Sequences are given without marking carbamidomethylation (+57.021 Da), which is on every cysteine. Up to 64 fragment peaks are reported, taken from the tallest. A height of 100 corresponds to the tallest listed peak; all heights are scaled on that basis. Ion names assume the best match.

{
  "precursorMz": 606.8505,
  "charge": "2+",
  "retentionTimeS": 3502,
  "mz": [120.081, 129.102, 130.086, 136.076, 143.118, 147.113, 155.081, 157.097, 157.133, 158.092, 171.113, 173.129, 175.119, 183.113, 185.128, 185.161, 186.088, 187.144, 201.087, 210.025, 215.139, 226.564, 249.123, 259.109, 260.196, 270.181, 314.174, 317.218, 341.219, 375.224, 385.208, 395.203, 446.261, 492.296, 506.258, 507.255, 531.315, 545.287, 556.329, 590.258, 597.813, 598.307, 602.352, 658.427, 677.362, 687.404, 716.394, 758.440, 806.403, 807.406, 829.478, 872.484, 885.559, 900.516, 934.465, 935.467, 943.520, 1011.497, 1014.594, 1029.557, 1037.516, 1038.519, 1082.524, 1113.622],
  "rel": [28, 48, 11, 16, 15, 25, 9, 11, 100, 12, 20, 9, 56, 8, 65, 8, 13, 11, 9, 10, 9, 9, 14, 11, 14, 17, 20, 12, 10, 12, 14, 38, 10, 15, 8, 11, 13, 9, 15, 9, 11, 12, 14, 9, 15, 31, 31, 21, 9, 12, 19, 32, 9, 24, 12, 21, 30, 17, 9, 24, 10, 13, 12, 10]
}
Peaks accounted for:
129.102: a2+
130.086: y1-NH3+
147.113: y1+
157.097: b2+
260.196: y2+
270.181: b3+
314.174: internal-AIE
317.218: y3+
341.219: b4+
446.261: y4+
687.404: y7+
758.440: y8+
872.484: y9+
943.520: y10+
1113.622: y12+
Call: VGLANAGAIEGLK
Probability correct: 0.99
Mods: none
Molecular formula: C53H93N15O17
Theoretical neutral mass: 1211.6874 Da
Precursor mass error: -0.8 ppm
Intensity explained: 26%
Backbone bonds with an ion: 10 of 12
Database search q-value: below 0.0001
Protein match: Maltose-binding periplasmic protein (Ferpe_0984, H9UC51)
Position in protein: 201-213
Taxon: Fervidobacterium pennivorans
Stretches of unproven order: G7-I9

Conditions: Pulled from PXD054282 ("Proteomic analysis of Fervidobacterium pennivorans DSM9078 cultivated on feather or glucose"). Origin (species): Fervidobacterium pennivorans DSM 9078. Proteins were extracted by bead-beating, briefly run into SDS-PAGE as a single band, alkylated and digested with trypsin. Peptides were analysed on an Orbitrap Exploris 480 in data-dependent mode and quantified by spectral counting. Experimental condition: strain: DSM 9078; genome: CP003260. Digestion was done with trypsin. Instrument: Orbitrap Exploris 480.